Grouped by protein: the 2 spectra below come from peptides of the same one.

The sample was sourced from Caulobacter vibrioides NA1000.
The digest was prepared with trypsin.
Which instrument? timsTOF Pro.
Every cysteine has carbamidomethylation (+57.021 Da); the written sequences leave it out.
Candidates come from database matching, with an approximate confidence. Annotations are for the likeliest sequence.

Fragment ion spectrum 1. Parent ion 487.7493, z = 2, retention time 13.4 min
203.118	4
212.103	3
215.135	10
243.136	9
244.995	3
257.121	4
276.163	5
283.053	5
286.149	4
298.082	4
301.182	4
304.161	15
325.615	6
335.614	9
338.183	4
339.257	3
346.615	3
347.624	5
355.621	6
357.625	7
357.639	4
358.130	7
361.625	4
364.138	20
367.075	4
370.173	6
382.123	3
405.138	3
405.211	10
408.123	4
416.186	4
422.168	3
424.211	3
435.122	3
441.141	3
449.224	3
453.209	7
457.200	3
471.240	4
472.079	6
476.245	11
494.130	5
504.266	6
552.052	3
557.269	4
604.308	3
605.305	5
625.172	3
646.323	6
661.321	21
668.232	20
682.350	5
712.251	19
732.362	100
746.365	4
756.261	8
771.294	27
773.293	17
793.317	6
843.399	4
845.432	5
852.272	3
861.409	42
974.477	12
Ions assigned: y2 276.163, y3 405.211, y4 476.245, y5 604.308, y6 661.321, y7 732.362, y8 861.409, b2 243.136, y8-H2O 843.399, a2 215.135
Match: IEAGQAETR [99%]

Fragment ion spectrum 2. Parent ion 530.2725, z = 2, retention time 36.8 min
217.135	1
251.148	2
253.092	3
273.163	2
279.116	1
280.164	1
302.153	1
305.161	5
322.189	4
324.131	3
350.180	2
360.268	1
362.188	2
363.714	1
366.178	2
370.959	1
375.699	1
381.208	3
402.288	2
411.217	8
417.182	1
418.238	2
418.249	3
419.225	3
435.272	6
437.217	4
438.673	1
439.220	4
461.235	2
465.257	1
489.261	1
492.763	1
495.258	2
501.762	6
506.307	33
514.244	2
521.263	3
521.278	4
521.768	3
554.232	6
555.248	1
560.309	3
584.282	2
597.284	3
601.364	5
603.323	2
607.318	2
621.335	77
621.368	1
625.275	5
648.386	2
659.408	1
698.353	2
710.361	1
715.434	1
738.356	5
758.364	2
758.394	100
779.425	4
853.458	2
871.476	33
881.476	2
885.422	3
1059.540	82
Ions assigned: y2 322.189, y3 435.272, y4 506.307, y5 621.335, y6 758.394, y7 871.476, y8^2 501.762, b3 302.153, b5 554.232, b6 625.275, b7 738.356, b8 885.422, y2-NH3 305.161, y3-NH3 418.249, y5-H2O 603.323, y7-H2O 853.458, y8-H2O^2 492.763, a6 597.284, a7 710.361, precursor-H2O^2 521.263, precursor 1059.540, LH internal 251.148, HD internal 253.092, HDA internal 324.131, LHD internal 366.178, LHDA internal 437.217, precursor-H2O^2 M+1 521.768
Match: GMLHDALFR [99%]

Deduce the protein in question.
Conserved hypothetical cytosolic protein (CCNA_01139, A0A0H3C6K4).

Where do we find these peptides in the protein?
IEAGQAETR (80-88), GMLHDALFR (490-498).

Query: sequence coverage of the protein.
A total of 18 of 607 residues (3%).